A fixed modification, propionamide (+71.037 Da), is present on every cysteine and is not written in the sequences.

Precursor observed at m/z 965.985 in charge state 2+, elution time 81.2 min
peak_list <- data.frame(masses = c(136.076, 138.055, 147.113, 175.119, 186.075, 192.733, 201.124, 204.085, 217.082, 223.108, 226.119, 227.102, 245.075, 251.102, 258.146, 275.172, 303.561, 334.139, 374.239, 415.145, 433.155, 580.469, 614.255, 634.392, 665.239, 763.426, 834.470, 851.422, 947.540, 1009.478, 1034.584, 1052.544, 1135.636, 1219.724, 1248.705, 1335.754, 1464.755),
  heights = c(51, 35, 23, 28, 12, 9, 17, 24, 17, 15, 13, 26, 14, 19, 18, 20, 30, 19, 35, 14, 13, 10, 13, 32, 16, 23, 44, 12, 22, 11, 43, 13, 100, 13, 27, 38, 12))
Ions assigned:
Imm-Y 136.076
y1 147.113
int. SI 201.124
int. TD 217.082
a2 223.108
int. DE 245.075
b2 251.102
y2-NH3 258.146
y2 275.172
b3-H2O 334.139
y3 374.239
int. STDE 433.155
y5 634.392
b6-H2O 665.239
y6 763.426
y7 834.470
y8 947.540
y9 1034.584
y10 1135.636
y11 1248.705
y12 1335.754
Rank 1: YSTDESITSLAEFIVQK 0.99
Calculated monoisotopic mass: 1929.9571 Da | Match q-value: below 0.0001 | Taxon: Bos taurus

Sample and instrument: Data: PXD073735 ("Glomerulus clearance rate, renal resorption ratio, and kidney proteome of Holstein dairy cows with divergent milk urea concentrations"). The specimen is from Bos taurus. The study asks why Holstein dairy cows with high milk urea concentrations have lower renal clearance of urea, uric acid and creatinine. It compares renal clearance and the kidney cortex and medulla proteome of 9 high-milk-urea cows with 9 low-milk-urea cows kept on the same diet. Experimental condition: strain: German Holstein; material: kidney cortex and medulla; medium: total mixed ration, 15% crude protein. The peptides come from proteins digested with trypsin. Instrument used: Q Exactive HF.